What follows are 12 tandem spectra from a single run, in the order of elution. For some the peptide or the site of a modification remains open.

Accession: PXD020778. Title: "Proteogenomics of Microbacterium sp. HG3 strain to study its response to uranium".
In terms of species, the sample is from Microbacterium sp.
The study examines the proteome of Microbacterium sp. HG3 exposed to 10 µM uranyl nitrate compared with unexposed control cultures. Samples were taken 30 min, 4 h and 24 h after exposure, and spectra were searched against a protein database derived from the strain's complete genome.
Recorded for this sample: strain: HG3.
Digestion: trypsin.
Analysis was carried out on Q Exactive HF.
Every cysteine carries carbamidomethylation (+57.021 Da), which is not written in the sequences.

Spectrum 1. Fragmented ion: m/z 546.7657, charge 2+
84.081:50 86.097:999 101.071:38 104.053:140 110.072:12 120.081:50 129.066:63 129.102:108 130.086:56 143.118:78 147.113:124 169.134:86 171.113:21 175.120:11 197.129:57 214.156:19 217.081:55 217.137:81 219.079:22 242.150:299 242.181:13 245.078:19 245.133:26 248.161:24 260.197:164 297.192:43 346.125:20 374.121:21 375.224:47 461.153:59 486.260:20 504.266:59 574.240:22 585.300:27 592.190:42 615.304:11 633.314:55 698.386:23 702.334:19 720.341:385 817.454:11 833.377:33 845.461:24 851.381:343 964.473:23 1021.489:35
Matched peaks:
  147.11 y(1)
  260.20 y(2)
  375.22 y(3)
  504.27 y(4)
  633.31 y(5)
  720.34 y(6)
  851.38 y(7)
  964.47 y(8)
  1021.49 y(9)
  129.07 b(2)
  242.15 b(3)
  129.10 y(1)-H2O
  130.09 y(1)-NH3
  486.26 y(4)-H2O
  615.30 y(5)-H2O
  702.33 y(6)-H2O
  833.38 y(7)-H2O
  101.07 a(2)
  214.16 a(3)
  143.12 GL-CO internal
  171.11 GL internal
  217.08 SE internal
  217.14 LM-CO internal
  219.08 MS internal
  245.08 ED internal
  245.13 LM internal
  346.13 SEE internal
  374.12 EED internal
  461.15 SEED internal
  84.08 immonium K-NH3
  86.10 immonium L/I
  104.05 immonium M
Ranking: {"AGLMSEEDLK": 0.99}

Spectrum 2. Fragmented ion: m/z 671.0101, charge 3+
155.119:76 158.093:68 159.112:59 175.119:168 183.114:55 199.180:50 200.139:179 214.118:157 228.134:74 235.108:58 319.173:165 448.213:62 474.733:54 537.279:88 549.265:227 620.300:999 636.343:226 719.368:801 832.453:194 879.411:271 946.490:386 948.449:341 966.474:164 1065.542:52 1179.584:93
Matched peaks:
  175.12 y(1)
  319.17 y(3)
  448.21 y(4)
  549.27 y(5)
  620.30 y(6)
  719.37 y(7)
  832.45 y(8)
  946.49 y(9)
  537.28 b(6)
  636.34 b(7)
  966.47 b(10)
  1065.54 b(11)
  1179.58 b(12)
  158.09 y(1)-NH3
  948.45 b(10)-H2O
  474.73 b(10)-H2O²⁺
  200.14 NL-CO internal
  214.12 VN internal
  228.13 NL internal
Ranking: {"VASHAAVNESVNLVATESGR": 0.99}

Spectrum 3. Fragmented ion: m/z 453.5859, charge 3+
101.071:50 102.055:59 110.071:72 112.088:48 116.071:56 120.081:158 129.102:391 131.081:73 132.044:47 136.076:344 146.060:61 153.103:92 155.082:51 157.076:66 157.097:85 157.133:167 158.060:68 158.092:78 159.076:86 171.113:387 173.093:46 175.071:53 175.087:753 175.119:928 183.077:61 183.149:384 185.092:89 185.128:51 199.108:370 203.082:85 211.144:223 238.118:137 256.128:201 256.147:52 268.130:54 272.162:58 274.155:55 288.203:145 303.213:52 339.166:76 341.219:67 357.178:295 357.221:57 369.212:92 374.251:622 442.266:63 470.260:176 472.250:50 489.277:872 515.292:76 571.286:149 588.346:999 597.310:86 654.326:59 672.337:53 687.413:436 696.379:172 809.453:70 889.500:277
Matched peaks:
  175.12 y(1)
  889.50 y(7)
  341.22 b(4)
  470.26 b(5)
  158.09 y(1)-NH3
  442.27 a(5)
  102.06 immonium E
  112.09 immonium R-NH3
Ranking: {"LVAGEKVWETAR": 0.50, "NRATQTNIATLR": 0.15, "other": 0.35}
More than one sequence is compatible with the scan.

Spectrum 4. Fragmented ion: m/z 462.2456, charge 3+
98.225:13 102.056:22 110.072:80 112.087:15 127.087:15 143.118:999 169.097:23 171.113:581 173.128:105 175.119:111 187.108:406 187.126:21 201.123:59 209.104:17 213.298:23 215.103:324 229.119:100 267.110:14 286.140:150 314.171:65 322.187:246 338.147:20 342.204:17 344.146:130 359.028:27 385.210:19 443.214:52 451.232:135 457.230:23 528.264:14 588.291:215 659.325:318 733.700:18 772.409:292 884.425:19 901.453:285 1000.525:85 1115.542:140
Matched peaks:
  175.12 y(1)
  322.19 y(2)
  451.23 y(3)
  588.29 y(4)
  659.33 y(5)
  772.41 y(6)
  901.45 y(7)
  1000.53 y(8)
  1115.54 y(9)
  171.11 b(2)
  385.21 b(4)
  286.14 y(4)-NH3²⁺
  884.43 y(7)-NH3
  143.12 a(2)
  187.11 VD-CO internal
  201.12 VE-CO internal
  209.10 AH internal
  215.10 VD internal
  229.12 VE internal
  267.11 HE internal
  314.17 VDV internal
  338.15 AHE internal
  342.20 VEL internal
  344.15 DVE internal
  443.21 VDVE internal
  457.23 DVEL internal
  102.06 immonium E
  110.07 immonium H
  112.09 immonium R-NH3
Ranking: {"VAVDVELAHEFR": 0.99}

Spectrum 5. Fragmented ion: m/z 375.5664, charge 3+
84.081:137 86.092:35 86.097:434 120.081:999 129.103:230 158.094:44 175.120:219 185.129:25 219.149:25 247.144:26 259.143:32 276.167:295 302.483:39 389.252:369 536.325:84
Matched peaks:
  175.12 y(1)
  276.17 y(2)
  389.25 y(3)
  536.33 y(4)
  158.09 y(1)-NH3
  259.14 y(2)-NH3
  219.15 VF-CO internal
  247.14 VF internal
  84.08 immonium K-NH3
  86.10 immonium L/I
  120.08 immonium F
Ranking: {"LKVFTFLTR": 0.99}

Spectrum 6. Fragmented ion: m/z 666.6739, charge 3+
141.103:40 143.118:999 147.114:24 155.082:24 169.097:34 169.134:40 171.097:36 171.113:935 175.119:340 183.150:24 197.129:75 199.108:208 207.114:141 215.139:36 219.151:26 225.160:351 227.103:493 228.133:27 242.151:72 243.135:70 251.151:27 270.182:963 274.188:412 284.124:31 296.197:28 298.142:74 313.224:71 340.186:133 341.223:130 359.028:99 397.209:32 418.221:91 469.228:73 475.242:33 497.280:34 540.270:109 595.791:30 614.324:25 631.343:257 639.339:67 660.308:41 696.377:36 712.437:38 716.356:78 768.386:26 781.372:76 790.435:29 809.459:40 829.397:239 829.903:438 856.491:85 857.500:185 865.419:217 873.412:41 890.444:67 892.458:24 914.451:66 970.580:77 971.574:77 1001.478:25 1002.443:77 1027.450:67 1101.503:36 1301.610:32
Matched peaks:
  175.12 y(1)
  418.22 y(3)
  631.34 y(5)
  716.36 y(13)²⁺
  829.40 y(15)²⁺
  914.45 y(17)²⁺
  171.11 b(2)
  270.18 b(3)
  341.22 b(4)
  614.32 y(5)-NH3
  1002.44 y(9)-NH3
  1101.50 y(10)-NH3
  143.12 a(2)
  313.22 a(4)
  141.10 AP-CO internal
  169.10 AP internal
  199.11 PE-CO internal
  215.14 EI-CO internal
  227.10 PE internal
  243.14 EI internal
  298.14 APE internal
  340.19 PEI internal
  397.21 VAPE internal
  469.23 PEIE internal
  540.27 PEIEA internal
  639.34 PEIEAV internal
  829.90 y(15)²⁺+i
Ranking: {"GLVAPEIEAVESGDGRGWR": 0.90}

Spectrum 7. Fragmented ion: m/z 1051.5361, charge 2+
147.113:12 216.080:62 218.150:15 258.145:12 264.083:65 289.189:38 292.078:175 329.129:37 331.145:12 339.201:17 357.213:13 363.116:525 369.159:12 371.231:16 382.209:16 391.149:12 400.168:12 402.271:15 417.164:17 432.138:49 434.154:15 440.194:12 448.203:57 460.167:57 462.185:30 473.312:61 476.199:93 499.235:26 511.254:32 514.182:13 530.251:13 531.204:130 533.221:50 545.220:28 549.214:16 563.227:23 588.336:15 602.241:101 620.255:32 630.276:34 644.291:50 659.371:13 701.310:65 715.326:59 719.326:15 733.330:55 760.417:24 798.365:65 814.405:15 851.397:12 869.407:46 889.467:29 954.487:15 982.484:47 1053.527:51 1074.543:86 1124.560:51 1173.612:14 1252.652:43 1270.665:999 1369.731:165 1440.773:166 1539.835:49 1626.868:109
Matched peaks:
  147.11 y(1)
  218.15 y(2)
  289.19 y(3)
  402.27 y(4)
  473.31 y(5)
  588.34 y(6)
  659.37 y(7)
  760.42 y(8)
  889.47 y(9)
  1074.54 y(11)
  1173.61 y(12)
  1270.67 y(13)
  1369.73 y(14)
  1440.77 y(15)
  1539.84 y(16)
  1626.87 y(17)
  292.08 b(2)
  363.12 b(3)
  476.20 b(4)
  563.23 b(5)
  733.33 b(7)
  1252.65 y(13)-H2O
  545.22 b(5)-H2O
  644.29 b(6)-H2O
  715.33 b(7)-H2O
  264.08 a(2)
  448.20 a(4)
  258.15 SVA internal
  357.21 SVAV internal
  371.23 AISV internal
  382.21 PVGQ internal
  417.16 ETAD internal
  511.25 PVGQE internal
Ranking: {"CMAISVAVPVGQETADALAAK": 0.99}

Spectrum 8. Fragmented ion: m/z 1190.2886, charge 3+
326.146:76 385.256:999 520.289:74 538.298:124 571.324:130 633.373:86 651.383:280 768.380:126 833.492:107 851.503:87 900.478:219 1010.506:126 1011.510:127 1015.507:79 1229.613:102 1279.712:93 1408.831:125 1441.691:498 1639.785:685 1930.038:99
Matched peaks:
  385.26 y(3)
  571.32 y(5)
  900.48 y(8)
  1015.51 y(9)
  1229.61 y(11)
  1441.69 y(13)
  1639.79 y(15)
  538.30 b(5)
  651.38 b(6)
  851.50 b(8)
  520.29 b(5)-H2O
  633.37 b(6)-H2O
  833.49 b(8)-H2O
  326.15 SHT internal
Ranking: {"LVSHTLSIGPVRVPEGSSLPTPDDVDTLDADPLR": 0.90}

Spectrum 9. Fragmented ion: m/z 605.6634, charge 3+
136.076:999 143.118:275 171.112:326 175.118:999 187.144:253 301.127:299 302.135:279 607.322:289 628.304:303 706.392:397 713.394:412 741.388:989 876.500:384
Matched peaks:
  175.12 y(1)
  607.32 y(5)
  706.39 y(6)
  876.50 y(8)
  628.30 b(6)
  741.39 b(7)
  713.39 a(7)
  143.12 GI-CO internal
  171.11 GI internal
Ranking: {"DLRDAGIPTGLVTMSLR": 0.90}

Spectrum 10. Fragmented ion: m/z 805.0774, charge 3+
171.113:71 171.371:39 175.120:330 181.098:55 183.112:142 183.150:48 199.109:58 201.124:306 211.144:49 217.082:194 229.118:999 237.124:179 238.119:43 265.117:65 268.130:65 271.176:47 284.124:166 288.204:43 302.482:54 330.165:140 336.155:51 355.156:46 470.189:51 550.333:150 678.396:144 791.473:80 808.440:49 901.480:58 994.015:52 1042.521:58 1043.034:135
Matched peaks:
  175.12 y(1)
  288.20 y(2)
  550.33 y(4)
  678.40 y(5)
  791.47 y(6)
  994.02 y(17)²⁺
  1042.52 y(18)²⁺
  229.12 b(2)
  330.17 b(3)
  271.18 y(2)-NH3
  201.12 a(2)
  171.11 GI internal
  181.10 TP-H2O internal
  199.11 TP internal
  217.08 DT internal
  284.12 PGE internal
  470.19 PGEAD internal
Ranking: {"IDTPGEADYYRNGGILQYVLR": 0.90}

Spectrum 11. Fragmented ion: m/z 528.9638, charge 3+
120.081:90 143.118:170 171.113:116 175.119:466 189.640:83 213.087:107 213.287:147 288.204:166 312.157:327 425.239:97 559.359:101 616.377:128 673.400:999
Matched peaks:
  175.12 y(1)
  288.20 y(2)
  559.36 y(5)
  616.38 y(6)
  673.40 y(7)
  143.12 GL-CO internal
  171.11 GL internal
  213.09 PD internal
  312.16 PDV internal
  425.24 PDVL internal
Ranking: {"MPDVLSVGLGGGTIIR": 0.90}

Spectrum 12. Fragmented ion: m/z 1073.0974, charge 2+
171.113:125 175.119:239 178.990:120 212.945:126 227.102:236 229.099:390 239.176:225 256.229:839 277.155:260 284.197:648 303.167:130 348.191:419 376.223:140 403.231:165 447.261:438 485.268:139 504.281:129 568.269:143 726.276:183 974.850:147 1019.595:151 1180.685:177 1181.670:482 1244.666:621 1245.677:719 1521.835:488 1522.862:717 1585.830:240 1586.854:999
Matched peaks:
  175.12 y(1)
  1244.67 y(12)
  1585.83 y(15)
  171.11 b(2)
  284.20 b(3)
  447.26 b(4)
  348.19 AIY internal
  1245.68 y(12)+i
Ranking: {"VAIYLPMIPEAIASM[Oxidation]LAVAR": 0.65, "VALYLPMIPEAIASM[Oxidation]LAVAR": 0.20}
Mass alone cannot separate the I and L versions.